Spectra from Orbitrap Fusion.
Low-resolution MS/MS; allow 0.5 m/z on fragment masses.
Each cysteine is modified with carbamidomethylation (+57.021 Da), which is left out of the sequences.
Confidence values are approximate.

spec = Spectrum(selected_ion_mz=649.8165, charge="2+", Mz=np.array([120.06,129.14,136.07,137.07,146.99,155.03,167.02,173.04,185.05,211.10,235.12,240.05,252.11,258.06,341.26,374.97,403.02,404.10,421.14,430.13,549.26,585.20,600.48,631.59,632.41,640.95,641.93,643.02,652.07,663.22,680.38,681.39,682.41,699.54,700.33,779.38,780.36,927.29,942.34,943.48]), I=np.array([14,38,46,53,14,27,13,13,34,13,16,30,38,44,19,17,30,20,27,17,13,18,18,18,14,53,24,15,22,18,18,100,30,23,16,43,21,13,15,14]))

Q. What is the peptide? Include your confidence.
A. EQYVPPR(+10)S(ph)PK(+8) (near certain)

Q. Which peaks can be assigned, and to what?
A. 155.03 y1, 252.11 y2, 585.20 y4, 779.38 y6, 258.06 b2, 421.14 b3, 137.07 y1-H2O, 235.12 y2-NH3, 681.39 y6-H3PO4, 341.26 y6-H3PO4^2, 240.05 b2-H2O, 403.02 b3-H2O, 640.95 prec-H2O^2, 136.07 Y immonium

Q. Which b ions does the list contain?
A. b2 and b3.

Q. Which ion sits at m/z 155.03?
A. Ion: y1. m/z: 155.03. Corresponds to the last residue (K), charge 1+.

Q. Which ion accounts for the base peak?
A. The ion observed at m/z 681.39 is y6-H3PO4. It represents the last 6 residues (PPRSPK), charge 1+ after loss of phosphoric acid.